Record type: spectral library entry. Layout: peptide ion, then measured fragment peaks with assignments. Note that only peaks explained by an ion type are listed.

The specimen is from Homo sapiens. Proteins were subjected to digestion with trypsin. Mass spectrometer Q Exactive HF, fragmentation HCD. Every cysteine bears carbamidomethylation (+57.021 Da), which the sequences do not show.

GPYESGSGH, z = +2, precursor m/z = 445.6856
102.055|31.7 imm. E
110.072|62.0 imm. H
127.087|100.0 a2
136.076|40.5 imm. Y
155.082|97.4 b2
156.077|88.7 y1
213.100|32.9 y2
300.131|14.6 y3
417.178|16.3 y8++
555.214|18.1 y6-H2O
573.226|14.5 y6
736.289|28.7 y7
Chance of being right: 0.99

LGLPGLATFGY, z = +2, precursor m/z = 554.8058
120.081|100.0 imm. F
127.086|4.2 internal PG-CO
136.076|71.7 imm. Y
143.118|3.7 a2
155.081|35.5 internal PG
171.113|14.3 b2
177.101|5.6 internal FG-CO
182.081|97.9 y1
183.149|3.8 internal LP-CO
205.096|11.3 internal FG
211.143|4.4 internal LP
221.093|4.0 y2-H2O
221.128|28.0 internal TF-CO
239.102|53.0 y2
242.151|5.0 internal GLA
249.123|12.0 internal TF
268.165|41.1 internal GLP
284.198|5.5 b3
325.186|11.8 internal GLPG
339.202|21.5 internal PGLA
377.182|7.5 internal ATFG
386.169|14.6 y3
410.274|11.9 a5
438.271|17.8 b5
440.251|5.2 internal PGLAT
487.211|3.8 y4
523.357|10.9 a6
551.353|4.6 b6
587.319|5.2 internal PGLATF
825.403|7.2 y8
Chance of being right: 0.99

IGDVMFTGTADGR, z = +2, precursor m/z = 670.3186
104.053|18.6 imm. M
120.081|15.4 imm. F
171.113|13.7 b2
175.119|19.1 y1
187.072|8.4 internal AD
203.119|6.7 internal VM-CO
231.116|13.8 internal VM
232.140|63.7 y2
272.125|25.8 internal GDV
286.140|100.0 b3
357.212|45.1 a4
385.206|9.1 b4
403.162|13.0 internal GDVM
418.203|4.9 y4
576.273|34.1 y6
677.321|55.2 y7
806.386|8.8 y8-H2O
824.387|93.1 y8
955.431|89.9 y9
1054.496|13.9 y10
1226.536|27.0 y12
Chance of being right: 0.99

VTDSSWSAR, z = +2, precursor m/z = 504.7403
158.093|8.3 y1-NH3
159.078|7.3 internal SA
159.092|23.2 imm. W
173.129|83.3 a2
175.119|31.9 y1
183.113|10.0 b2-H2O
189.085|6.7 internal TD-CO
201.123|27.4 b2
217.082|17.2 internal TD
246.156|5.9 y2
298.140|9.1 b3-H2O
316.159|6.5 y3-NH3
333.188|15.7 y3
519.267|15.6 y4
606.302|23.6 y5
693.332|55.5 y6
790.348|10.6 y7-H2O
808.358|100.0 y7
909.411|60.0 y8
Chance of being right: 0.99